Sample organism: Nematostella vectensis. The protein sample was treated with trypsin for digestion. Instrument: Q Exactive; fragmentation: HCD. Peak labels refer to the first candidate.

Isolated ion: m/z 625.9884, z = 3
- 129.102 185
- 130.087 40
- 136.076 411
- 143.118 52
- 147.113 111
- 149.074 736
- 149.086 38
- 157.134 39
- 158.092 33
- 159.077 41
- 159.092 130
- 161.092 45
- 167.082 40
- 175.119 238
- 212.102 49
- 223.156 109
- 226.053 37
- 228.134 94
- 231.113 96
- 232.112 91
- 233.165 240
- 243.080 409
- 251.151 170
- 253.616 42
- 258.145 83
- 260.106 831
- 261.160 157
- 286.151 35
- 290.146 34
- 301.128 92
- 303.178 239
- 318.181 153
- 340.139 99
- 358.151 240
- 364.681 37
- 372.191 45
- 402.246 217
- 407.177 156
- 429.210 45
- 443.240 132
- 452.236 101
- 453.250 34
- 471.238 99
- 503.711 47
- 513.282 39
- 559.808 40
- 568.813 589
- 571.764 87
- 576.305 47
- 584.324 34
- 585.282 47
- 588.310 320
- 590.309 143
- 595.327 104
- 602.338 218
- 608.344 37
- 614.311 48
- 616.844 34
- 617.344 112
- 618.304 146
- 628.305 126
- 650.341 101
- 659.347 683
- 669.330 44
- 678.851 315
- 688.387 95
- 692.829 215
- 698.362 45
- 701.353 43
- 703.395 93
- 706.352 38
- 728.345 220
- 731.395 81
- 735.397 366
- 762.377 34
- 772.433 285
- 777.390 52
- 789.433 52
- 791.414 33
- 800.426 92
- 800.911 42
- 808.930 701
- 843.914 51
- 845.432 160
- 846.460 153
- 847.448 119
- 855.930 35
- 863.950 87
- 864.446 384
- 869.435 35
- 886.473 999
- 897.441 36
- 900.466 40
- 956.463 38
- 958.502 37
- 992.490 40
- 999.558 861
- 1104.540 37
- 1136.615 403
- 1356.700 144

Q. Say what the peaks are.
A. 175.119 (y1 +R), 303.178 (y3 +GA), 402.246 (y4 +V), 588.310 (y5 +E(cam)), 659.347 (y6 +A), 772.433 (y7 +I), 886.473 (y8 +N), 999.558 (y9 +L), 1136.615 (y10 +H), 568.813 (y10++), 650.341 (y11++ +Y), 1356.700 (y12 +G), 678.851 (y12++), 735.397 (y13++ +L), 808.930 (y14++ +F), 260.106 (b2 +MQ), 407.177 (b3 +F), 1104.540 (b9), 158.092 (y1-NH3), 286.151 (y3-NH3), 559.808 (y10-H2O++), 863.950 (y15-H2O++), 864.446 (y15-NH3++), 243.080 (b2-NH3), 232.112 (a2), 223.156 (int(HL-CO)), 228.134 (int(LN)), 233.165 (int(FL-CO)), 251.151 (int(HL)), 261.160 (int(FL)), 301.128 (int(YH)), 318.181 (int(FLG)), 358.151 (int(GYH)), 471.238 (int(LGYH)), 136.076 (imm(Y))

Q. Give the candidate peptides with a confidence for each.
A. MQFLGYHLNIAE(cam)VGAR
Reliability: strong
Alternatives: none

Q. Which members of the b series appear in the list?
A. b2, b3 and b9.

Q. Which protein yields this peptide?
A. Vitellogenin (NEMVEDRAFT_v1g205229, A7S177), residues 752 to 767.

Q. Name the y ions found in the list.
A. y1, y3, y4, y5, y6, y7, y8, y9, y10, y11, y12, y13 and y14.